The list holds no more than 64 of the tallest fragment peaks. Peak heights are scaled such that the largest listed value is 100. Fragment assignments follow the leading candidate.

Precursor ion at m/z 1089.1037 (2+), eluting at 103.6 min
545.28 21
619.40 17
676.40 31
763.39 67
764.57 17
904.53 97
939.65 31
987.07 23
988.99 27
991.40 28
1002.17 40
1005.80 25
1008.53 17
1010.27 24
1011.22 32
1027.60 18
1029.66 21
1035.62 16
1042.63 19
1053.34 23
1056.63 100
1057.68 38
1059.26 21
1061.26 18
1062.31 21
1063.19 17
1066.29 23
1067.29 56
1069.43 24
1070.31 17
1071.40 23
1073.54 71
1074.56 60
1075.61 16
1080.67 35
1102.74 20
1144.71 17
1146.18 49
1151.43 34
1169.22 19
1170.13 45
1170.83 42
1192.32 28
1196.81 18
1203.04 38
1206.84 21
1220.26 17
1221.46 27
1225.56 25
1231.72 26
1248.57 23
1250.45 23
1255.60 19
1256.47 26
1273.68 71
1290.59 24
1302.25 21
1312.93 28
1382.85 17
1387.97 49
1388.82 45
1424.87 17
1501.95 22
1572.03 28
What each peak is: b(3) (545.28), b(4) (676.40), b(6) (904.53), b(13)++ (1002.17), y(7) (1144.71), y(8) (1273.68), y(10) (1501.95)
Top candidate: [TMT6plex]-TITMLDEQK[TMT6plex]EQLNR
Estimated probability: 90%
Elemental formula: C87[13C]8H163N23[15N]2O30S; Calculated mass: 2176.1927 Da; Error: +0.0 ppm; Explained intensity: 15%; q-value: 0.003; Residues whose order the peaks leave open: T1-T3, L5-D6, Q8-N13

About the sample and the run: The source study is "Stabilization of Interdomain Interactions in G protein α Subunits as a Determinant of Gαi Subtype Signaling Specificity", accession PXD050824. Origin (species): Homo sapiens. Digested with trypsin. Mass spectrometer Orbitrap Fusion, fragmentation CID. Fragment masses are of low resolution, good to about 0.5 m/z.